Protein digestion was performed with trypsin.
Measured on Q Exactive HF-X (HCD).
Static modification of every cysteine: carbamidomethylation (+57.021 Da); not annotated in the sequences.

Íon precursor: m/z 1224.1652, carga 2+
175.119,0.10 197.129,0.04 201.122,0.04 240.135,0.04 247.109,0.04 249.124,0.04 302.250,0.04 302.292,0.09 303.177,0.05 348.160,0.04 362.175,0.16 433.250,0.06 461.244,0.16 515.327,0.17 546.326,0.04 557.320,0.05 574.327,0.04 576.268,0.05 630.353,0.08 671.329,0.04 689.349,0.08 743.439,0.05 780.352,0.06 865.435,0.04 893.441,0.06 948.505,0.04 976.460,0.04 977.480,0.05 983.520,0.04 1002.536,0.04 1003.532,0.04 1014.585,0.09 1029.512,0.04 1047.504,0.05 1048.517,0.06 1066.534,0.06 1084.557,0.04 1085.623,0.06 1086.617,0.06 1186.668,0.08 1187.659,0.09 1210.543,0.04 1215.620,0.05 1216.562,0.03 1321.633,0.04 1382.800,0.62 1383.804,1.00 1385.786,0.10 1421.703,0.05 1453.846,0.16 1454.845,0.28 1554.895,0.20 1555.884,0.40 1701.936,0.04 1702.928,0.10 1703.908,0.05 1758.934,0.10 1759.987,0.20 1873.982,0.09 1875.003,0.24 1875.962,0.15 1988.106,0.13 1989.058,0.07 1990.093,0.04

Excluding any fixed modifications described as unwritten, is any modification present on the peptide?
Yes, namely oxidation on M3.

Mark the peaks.
175.119 y_1
303.177 y_2
515.327 y_4
630.353 y_5
743.439 y_6
1014.585 y_9
1085.623 y_10
1186.668 y_11
1382.800 y_13
1453.846 y_14
1554.895 y_15
1701.936 y_16
1873.982 y_18
362.175 b_3
461.244 b_4
574.327 b_5
689.349 b_6
893.441 b_8
197.129 b_2-H2O
1047.504 b_10-H2O
433.250 a_4
348.160 internal TM[Oxidation]V
1086.617 y_10 M+1
1383.804 y_13 M+1
1454.845 y_14 M+1

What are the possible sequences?
LTM[Oxidation]VLDGFTAPVTAGTIIDLVQR (99%)

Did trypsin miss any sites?
No missed sites.